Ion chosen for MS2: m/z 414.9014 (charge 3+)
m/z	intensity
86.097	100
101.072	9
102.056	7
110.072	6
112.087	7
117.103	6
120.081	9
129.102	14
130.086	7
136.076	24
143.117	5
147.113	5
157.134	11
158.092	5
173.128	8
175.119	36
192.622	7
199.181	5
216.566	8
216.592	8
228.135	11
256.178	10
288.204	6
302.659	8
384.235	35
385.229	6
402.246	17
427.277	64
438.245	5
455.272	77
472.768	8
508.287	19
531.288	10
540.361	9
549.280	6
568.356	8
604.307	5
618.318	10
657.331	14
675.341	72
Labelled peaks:
175.119,y1 +R
288.204,y2 +L
402.246,y3 +N
531.288,y4 +E
618.318,y5 +S
675.341,y6 +G
256.178,b2 +RV
384.235,b3 +Q
192.622,b3^2+
455.272,b4 +A
568.356,b5 +I
158.092,y1-NH3
657.331,y6-H2O
120.081,b2-NH3^2+
438.245,b4-NH3
427.277,a4
540.361,a5
228.135,int(VQ)
86.097,imm. L/I
101.072,imm. Q
102.056,imm. E
112.087,imm. R-NH3
Top hit: RVQAIGSENLR
Conf.: 99%
Could also be: none found
Chemical formula: C51H91N19O17
Neutral mass: 1241.682 Da

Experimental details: The sample material stems from Echinococcus multilocularis. Sample details: material: metacestode vesicle tissue; method: nanoLC C18, Q Exactive, data-dependent label-free. The protease used was trypsin. Note that fragmentation was by HCD.